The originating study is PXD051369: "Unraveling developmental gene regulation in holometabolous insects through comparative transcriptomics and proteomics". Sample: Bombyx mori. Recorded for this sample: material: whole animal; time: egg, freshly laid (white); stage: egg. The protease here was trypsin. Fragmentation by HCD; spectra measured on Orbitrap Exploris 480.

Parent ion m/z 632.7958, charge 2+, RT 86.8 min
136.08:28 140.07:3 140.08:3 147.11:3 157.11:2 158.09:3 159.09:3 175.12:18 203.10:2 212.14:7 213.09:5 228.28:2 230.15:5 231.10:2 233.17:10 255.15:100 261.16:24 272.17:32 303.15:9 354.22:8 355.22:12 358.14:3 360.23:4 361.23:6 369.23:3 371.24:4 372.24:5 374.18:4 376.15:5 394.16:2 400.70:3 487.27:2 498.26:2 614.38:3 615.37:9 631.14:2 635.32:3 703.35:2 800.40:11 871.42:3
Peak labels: 303.15: y2+ +HF | 374.18: y3+ +A | 487.27: y4+ +L | 703.35: y6+ +TD | 800.40: y7+ +P | 400.70: y7++ | 871.42: y8+ +A | 231.10: b2+ +ET | 394.16: b3+ +Y | 213.09: b2-H2O+ | 376.15: b3-H2O+ | 203.10: a2+ | 635.32: PTDLAH internal | 136.08: imm(Y)
Sequence: ETYAPTDLAHF, probability 0.99
Mods: none
Formula: C58H81N13O19
Calculated mass: 1263.5772 Da
Precursor mass error: -0.1 ppm
Intensity explained: 23%
Bond coverage: 7 of 10
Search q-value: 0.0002